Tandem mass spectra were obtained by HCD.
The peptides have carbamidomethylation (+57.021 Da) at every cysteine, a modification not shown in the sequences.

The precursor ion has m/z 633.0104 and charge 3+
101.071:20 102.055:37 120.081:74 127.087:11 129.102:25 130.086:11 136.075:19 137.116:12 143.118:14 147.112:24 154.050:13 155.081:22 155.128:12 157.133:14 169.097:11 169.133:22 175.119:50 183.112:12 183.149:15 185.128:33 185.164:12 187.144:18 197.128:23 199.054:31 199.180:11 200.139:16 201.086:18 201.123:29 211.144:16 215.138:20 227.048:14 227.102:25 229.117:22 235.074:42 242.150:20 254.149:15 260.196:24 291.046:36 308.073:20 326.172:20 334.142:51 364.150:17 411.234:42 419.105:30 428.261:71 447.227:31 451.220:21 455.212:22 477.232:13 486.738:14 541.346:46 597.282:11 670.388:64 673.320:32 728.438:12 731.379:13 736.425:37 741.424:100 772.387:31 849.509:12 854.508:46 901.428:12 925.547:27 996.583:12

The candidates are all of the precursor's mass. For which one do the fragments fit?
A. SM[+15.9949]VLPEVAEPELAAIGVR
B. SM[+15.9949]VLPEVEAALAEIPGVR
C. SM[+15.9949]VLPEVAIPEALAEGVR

The peptide is SM[+15.9949]VLPEVEAALAEIPGVR (B). Matched b and y ions stand at 7 for A, 14 for B and 6 for C.

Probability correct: 0.99
Peak annotations: y1 = 175.119 | y4 = 428.261 | y5 = 541.346 | y6 = 670.388 | y7 = 741.424 | y8 = 854.508 | y9 = 925.547 | y10 = 996.583 | b2 = 235.074 | b3 = 334.142 | b4 = 447.227 | b6 = 673.320 | b7 = 772.387 | b8 = 901.428 | y4-NH3 = 411.234 | int. PGV = 254.149 | int. PEV = 326.172 | int. PEVE = 455.212 | immonium E = 102.055